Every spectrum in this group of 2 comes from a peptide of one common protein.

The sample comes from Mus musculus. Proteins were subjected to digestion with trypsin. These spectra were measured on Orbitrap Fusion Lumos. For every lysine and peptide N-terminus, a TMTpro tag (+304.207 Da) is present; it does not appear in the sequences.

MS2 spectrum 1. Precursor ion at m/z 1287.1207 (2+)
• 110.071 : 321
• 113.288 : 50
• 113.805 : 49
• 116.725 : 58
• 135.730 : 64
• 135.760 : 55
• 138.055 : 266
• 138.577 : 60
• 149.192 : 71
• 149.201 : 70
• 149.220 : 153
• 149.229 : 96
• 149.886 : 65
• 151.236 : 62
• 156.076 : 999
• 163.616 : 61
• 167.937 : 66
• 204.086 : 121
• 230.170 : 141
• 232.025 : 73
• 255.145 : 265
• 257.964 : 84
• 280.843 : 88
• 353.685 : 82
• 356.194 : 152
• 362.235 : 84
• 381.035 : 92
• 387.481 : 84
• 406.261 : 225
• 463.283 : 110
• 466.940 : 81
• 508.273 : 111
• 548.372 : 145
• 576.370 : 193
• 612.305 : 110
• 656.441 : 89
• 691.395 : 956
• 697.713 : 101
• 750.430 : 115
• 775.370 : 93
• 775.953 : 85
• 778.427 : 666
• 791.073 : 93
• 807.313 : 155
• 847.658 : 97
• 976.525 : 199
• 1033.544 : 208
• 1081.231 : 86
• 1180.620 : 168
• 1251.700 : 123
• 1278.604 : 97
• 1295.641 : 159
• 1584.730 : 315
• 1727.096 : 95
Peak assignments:
156.076,y1
255.145,y2
356.194,y3
775.370,y7
1278.604,y12
406.261,b1
463.283,b2
576.370,b3
691.395,b4
778.427,b5
976.525,b7
1033.544,b8
1180.620,b9
1295.641,b10
1584.730,b13
548.372,a3
750.430,a5
110.071,immonium H
Leading candidate: TGLDSPTGFDSSDITANSFTVH
Conf.: almost certain, 99%

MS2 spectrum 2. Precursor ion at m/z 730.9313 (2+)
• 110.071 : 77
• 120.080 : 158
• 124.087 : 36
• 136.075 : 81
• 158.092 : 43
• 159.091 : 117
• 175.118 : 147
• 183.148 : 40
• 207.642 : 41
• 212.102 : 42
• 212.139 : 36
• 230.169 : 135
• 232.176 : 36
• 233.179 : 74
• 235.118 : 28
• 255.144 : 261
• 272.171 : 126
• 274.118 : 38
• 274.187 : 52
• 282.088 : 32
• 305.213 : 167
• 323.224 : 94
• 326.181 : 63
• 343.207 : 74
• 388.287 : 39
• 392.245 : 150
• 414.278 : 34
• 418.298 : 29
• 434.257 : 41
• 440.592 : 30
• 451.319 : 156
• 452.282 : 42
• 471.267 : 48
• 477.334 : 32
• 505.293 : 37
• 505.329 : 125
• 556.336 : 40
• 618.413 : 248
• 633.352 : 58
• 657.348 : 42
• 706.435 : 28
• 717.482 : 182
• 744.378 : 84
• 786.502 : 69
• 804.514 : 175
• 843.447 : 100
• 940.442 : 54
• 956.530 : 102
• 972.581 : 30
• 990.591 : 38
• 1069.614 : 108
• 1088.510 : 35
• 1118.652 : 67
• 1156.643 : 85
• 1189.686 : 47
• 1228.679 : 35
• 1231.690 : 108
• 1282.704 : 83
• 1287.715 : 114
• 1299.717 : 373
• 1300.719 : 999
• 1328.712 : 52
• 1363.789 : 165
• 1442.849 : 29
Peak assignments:
175.118,y1
272.171,y2
343.207,y3
471.267,y4
657.348,y5
744.378,y6
843.447,y7
956.530,y8
1069.614,y9
392.245,b1
505.329,b2
618.413,b3
717.482,b4
804.514,b5
990.591,b6
1118.652,b7
1189.686,b8
158.092,y1-NH3
255.144,y2-NH3
326.181,y3-NH3
786.502,b5-H2O
972.581,b6-H2O
477.334,a2
159.091,immonium W
305.213,intact tag
Leading candidate: SLLVSWQAPR
Conf.: almost certain, 99%

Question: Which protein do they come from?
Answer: Fibronectin (Fn1, P11276).